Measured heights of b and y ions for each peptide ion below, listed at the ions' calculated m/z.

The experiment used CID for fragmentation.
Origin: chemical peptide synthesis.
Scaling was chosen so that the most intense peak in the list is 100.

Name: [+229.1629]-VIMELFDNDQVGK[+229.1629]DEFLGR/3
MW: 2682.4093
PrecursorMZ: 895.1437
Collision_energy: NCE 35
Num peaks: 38
329.239 12 b1
345.224 2 y3
442.323 12 b2
492.293 15 y4
547.314 2 y7²⁺
573.363 10 b3
575.825 10 y8²⁺
621.336 52 y5
625.359 8 y9²⁺
689.388 67 y10²⁺
702.406 29 b4
736.362 8 y6
746.901 4 y11²⁺
803.923 100 y12²⁺
815.490 23 b5
861.436 5 y13²⁺
934.971 10 y14²⁺
962.558 13 b6
974.534 8 b13²⁺
991.513 23 y15²⁺
1032.048 79 b14²⁺
1056.034 5 y16²⁺
1077.585 53 b7
1093.620 3 y7
1096.569 16 b15²⁺
1121.554 27 y17²⁺
1150.642 14 y8
1170.103 13 b16²⁺
1178.096 46 y18²⁺
1191.628 4 b8
1226.645 7 b17²⁺
1249.710 6 y9
1255.156 11 b18²⁺
1306.655 37 b9
1377.769 4 y10
1434.714 4 b10
1533.782 3 b11
1606.839 3 y12

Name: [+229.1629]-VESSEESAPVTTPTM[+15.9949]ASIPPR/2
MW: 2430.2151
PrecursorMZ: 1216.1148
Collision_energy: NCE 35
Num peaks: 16
369.224 13 y3
458.281 7 b2
761.388 20 b5
890.430 40 b6
977.462 40 b7
985.514 33 y9
1048.500 100 b8
1086.561 13 y10
1187.609 20 y11
1244.621 20 b10
1345.668 13 b11
1383.730 67 y13
1446.716 13 b12
1454.767 13 y14
1541.799 13 y15
1670.842 7 y16

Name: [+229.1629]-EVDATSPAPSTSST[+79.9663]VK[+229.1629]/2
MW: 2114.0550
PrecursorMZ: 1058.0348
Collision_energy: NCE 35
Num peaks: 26
359.213 2 b1
376.276 6 y1
458.281 2 b2
475.344 6 y2
558.281 1 y8²⁺
573.308 13 b3
644.345 2 b4
685.842 1 y11²⁺
745.393 5 b5
830.422 1 y5
832.425 11 b6
929.478 1 b7
931.470 9 y6
1000.515 100 b8
1018.502 8 y7
1097.568 1 b9
1115.555 5 y8
1184.600 2 b10
1186.592 2 y9
1283.645 7 y10
1285.647 2 b11
1370.677 2 y11
1372.679 2 b12
1459.711 1 b13
1471.724 2 y12
1542.761 10 y13

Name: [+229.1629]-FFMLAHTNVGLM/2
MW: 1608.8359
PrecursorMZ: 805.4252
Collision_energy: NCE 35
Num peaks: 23
377.239 2 b1
488.767 11 b6²⁺
524.307 3 b2
533.275 1 y5
539.291 18 b7²⁺
596.313 32 b8²⁺
617.310 2 y11²⁺
634.323 2 y6
645.847 51 b9²⁺
655.348 8 b3
674.358 94 b10²⁺
730.900 100 b11²⁺
768.432 16 b4
771.382 10 y7
839.469 31 b5
842.419 3 y8
955.503 2 y9
976.528 17 b6
1077.575 7 b7
1086.543 1 y10
1191.618 2 b8
1233.612 1 y11
1347.708 2 b10

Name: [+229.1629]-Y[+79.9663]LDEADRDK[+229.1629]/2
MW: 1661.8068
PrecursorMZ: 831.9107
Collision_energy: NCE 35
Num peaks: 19
376.276 100 y1
417.238 5 y5²⁺
473.200 24 b1
481.759 6 y6²⁺
491.303 10 y2
539.272 1 y7²⁺
586.284 15 b2
595.814 3 y8²⁺
644.276 9 b8²⁺
647.404 71 y3
701.311 95 b3
762.431 16 y4
901.391 11 b5
962.510 63 y6
1016.418 58 b6
1077.537 6 y7
1172.519 13 b7
1190.621 19 y8
1287.546 56 b8

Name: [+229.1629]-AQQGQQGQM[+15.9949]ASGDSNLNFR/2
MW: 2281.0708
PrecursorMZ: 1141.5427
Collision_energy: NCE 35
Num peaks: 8
557.324 8 b3
742.405 17 b5
750.389 100 y6
870.463 17 b6
1009.470 17 y9
1055.543 17 b8
1080.507 8 y10
1532.696 33 b13

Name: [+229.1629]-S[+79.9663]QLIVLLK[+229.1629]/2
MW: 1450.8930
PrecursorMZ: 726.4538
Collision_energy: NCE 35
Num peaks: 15
376.276 64 y1
397.169 21 b1
464.344 1 y6²⁺
489.360 49 y2
525.227 4 b2
602.444 73 y3
638.311 37 b3
701.512 100 y4
751.395 53 b4
814.596 52 y5
850.464 55 b5
927.680 26 y6
963.548 34 b6
1055.739 39 y7
1076.632 28 b7

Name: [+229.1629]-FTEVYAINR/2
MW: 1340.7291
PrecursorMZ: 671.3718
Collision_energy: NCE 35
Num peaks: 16
289.162 6 y2
368.211 5 y6²⁺
377.239 42 b1
402.246 6 y3
473.283 15 y4
478.286 17 b2
607.329 85 b3
636.346 32 y5
706.397 70 b4
735.415 80 y6
864.457 36 y7
869.461 54 b5
940.498 100 b6
965.505 85 y8
1053.582 56 b7
1167.625 42 b8

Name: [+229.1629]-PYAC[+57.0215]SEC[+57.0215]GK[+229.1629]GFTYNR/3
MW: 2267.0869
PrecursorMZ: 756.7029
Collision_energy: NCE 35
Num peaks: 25
452.225 8 y3
490.286 28 b2
553.273 12 y4
557.814 8 y7²⁺
561.323 28 b3
586.325 24 y8²⁺
666.340 84 y9²⁺
700.341 8 y5
721.354 48 b4
730.861 24 y10²⁺
774.377 20 y11²⁺
784.884 28 b10²⁺
808.386 16 b5
854.393 44 y12²⁺
858.418 40 b11²⁺
889.911 56 y13²⁺
908.942 52 b12²⁺
937.429 44 b6
971.443 40 y14²⁺
990.473 24 b13²⁺
1047.495 100 b14²⁺
1097.459 8 b7
1154.481 8 b8
1171.642 12 y8
1331.673 4 y9

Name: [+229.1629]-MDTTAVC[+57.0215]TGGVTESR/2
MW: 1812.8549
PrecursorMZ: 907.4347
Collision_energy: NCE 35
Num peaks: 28
262.151 9 y2
361.211 17 b1
391.194 2 y3
476.238 97 b2
492.241 7 y4
533.253 5 y10²⁺
577.285 17 b3
591.310 2 y5
648.331 6 y6
678.333 26 b4
705.353 25 y7
749.370 57 b5
806.400 23 y8
848.439 58 b6
966.431 53 y9
1008.469 17 b7
1065.499 40 y10
1109.517 11 b8
1136.536 31 y11
1166.538 7 b9
1223.560 13 b10
1237.584 29 y12
1322.628 19 b11
1338.632 100 y13
1423.676 5 b12
1453.659 26 y14
1552.719 24 b13
1639.750 7 b14

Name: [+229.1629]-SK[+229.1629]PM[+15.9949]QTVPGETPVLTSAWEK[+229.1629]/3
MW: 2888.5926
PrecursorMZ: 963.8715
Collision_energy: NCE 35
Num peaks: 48
376.276 15 y1
475.761 1 y6²⁺
505.318 13 y2
523.807 9 b5²⁺
532.303 1 y7²⁺
574.331 31 b6²⁺
581.837 3 y8²⁺
623.865 100 b7²⁺
630.363 12 y9²⁺
672.391 3 b8²⁺
674.460 7 b2
680.887 6 y10²⁺
691.398 24 y3
700.902 4 b9²⁺
745.409 3 y11²⁺
762.435 15 y4
765.424 31 b10²⁺
771.513 1 b3
815.947 54 b11²⁺
822.446 66 y13²⁺
849.467 25 y5
864.474 4 b12²⁺
871.980 7 y14²⁺
914.008 18 b13²⁺
918.548 7 b4
922.504 7 y15²⁺
950.514 24 y6
970.550 1 b14²⁺
1021.074 12 b15²⁺
1046.607 6 b5
1060.051 3 y17²⁺
1063.599 9 y7
1064.590 10 b16²⁺
1100.108 10 b17²⁺
1108.577 3 y18²⁺
1147.655 4 b6
1162.667 1 y8
1193.148 9 b18²⁺
1246.723 46 b7
1257.669 6 b19²⁺
1259.720 46 y9
1287.206 1 y19²⁺
1360.767 13 y10
1489.810 1 y11
1529.840 3 b10
1546.831 4 y12
1630.887 6 b11
1643.884 46 y13

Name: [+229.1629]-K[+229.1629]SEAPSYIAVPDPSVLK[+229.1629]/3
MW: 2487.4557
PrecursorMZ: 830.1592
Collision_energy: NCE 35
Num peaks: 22
376.276 3 y1
386.760 4 y5²⁺
489.360 5 y2
492.800 10 y7²⁺
542.334 2 y8²⁺
588.428 2 y3
611.348 7 b7²⁺
667.890 13 b8²⁺
674.460 1 b2
675.460 2 y4
703.408 52 b9²⁺
752.942 100 b10²⁺
772.513 21 y5
801.469 1 b11²⁺
858.982 9 b12²⁺
874.540 1 b4
887.540 2 y6
984.593 77 y7
1083.661 4 y8
1154.698 4 y9
1405.809 2 b9
1504.878 8 b10